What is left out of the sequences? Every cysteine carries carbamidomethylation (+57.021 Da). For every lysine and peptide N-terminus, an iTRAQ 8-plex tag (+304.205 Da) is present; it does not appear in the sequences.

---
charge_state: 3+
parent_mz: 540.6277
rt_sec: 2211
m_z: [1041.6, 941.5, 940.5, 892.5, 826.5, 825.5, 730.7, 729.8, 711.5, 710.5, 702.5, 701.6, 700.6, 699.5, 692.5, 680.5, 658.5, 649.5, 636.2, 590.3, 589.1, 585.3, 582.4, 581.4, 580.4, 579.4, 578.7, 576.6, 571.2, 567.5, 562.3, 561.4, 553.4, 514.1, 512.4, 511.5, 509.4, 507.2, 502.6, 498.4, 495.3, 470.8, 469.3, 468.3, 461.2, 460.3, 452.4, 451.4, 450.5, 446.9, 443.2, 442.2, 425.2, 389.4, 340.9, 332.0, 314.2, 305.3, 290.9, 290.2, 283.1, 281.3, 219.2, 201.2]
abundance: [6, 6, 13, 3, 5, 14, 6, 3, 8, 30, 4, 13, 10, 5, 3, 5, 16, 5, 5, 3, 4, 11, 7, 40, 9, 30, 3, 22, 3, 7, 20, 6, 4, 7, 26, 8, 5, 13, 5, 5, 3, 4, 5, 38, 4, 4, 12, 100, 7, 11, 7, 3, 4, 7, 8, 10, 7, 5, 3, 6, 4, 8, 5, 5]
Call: YIEDDTQK
ID confidence: very strong, 99%
Could also be: -
Modified residues: only the fixed ones
Precursor mass error: -3.1 ppm
Explained intensity: 67%
Cleavages seen: 7 of 7
Measured neutral mass: 1618.861 Da
Residues whose order the peaks leave open: none
Interpreted peaks: [(446.9, "y5-H2O^2"), (451.4, "y1"), (452.4, "y1 M+1"), (468.3, "b1"), (469.3, "b1 M+1"), (470.8, "b5^2"), (511.5, "y6-H2O^2"), (512.4, "b6-H2O^2"), (553.4, "a2"), (561.4, "y2-H2O"), (562.3, "y2-NH3"), (576.6, "b7-H2O^2 or y7^2"), (579.4, "y2"), (580.4, "y2 M+1"), (581.4, "b2"), (582.4, "b2 M+1"), (585.3, "b7^2"), (680.5, "y3"), (692.5, "b3-H2O"), (710.5, "b3"), (711.5, "b3 M+1"), (825.5, "b4"), (826.5, "b4 M+1"), (892.5, "y5-H2O"), (940.5, "b5"), (941.5, "b5 M+1"), (1041.6, "b6")]

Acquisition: Derived from Rattus rattus. Rat INS-1E insulinoma cells were treated with palmitate or thapsigargin over a time course (0, 4, 16, 24 h) in biological duplicate, each set labelled with iTRAQ 8-plex. The study maps the beta-cell proteome response to lipotoxicity and ER stress. Experimental condition: material: INS-1E insulinoma cells; strain: INS-1E. Cleaved with trypsin. Spectra from LTQ Orbitrap Velos, fragmentation method CID. Fragments were measured at unit resolution, so match them within 0.5 m/z.